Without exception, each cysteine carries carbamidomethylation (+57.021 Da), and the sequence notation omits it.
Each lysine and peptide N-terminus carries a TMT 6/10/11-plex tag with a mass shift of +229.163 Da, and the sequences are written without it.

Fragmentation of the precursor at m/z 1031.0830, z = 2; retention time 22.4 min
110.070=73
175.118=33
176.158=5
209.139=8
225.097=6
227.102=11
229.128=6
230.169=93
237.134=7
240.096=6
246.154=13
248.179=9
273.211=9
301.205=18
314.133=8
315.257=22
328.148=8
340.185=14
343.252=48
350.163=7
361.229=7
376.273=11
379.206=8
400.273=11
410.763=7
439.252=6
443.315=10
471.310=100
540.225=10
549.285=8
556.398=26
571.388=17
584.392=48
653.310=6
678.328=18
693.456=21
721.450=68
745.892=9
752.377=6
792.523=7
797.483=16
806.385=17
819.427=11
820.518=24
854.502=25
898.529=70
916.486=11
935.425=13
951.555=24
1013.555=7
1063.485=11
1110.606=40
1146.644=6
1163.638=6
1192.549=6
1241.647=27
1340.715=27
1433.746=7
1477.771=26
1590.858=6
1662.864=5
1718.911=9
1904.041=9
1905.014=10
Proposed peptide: IQIHVMPDTPEIVLAR (0.99)
PTMs: only the fixed ones | Calculated mass: 2060.1655 Da | Mass error: -6.8 ppm | Matched intensity: 79% | Bonds covered: 12 of 15 | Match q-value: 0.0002 | Measured neutral mass: 2060.151 Da | Residues the ladder does not order: P10-E11, I12-L14
Assigned peaks: Imm-H at 110.070, y1 at 175.118, int(HV-CO) at 209.139, int(PE) at 227.102, y2-NH3 at 229.128, tag ion at 230.169, int(HV) at 237.134, y2 at 246.154, int(PDT) at 314.133, a1 at 315.257, int(TPE) at 328.148, int(PEI) at 340.185, b1 at 343.252, int(QIH) at 379.206, int(PEIV) at 439.252, a2 at 443.315, b2 at 471.310, int(PDTPE) at 540.225, a3 at 556.398, y5 at 571.388, b3 at 584.392, int(PDTPEI) at 653.310, a4 at 693.456, b4 at 721.450, b11(2+) at 745.892, a5 at 792.523, y7 at 797.483, b5 at 820.518, y8 at 898.529, b6 at 951.555, y9 at 1013.555, y10 at 1110.606, b8 at 1163.638, y11 at 1241.647, y12 at 1340.715, y13 at 1477.771, y14 at 1590.858, y15 at 1718.911
Another precursor seems to contribute: AVTQSAEITIPVTFEAR (2+), giving b2 at 400.273, y7 at 819.427, b7 at 916.486, y10 at 1146.644, y13 at 1433.746, y15 at 1662.864

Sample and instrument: enzyme=trypsin. The experiment used HCD for fragmentation.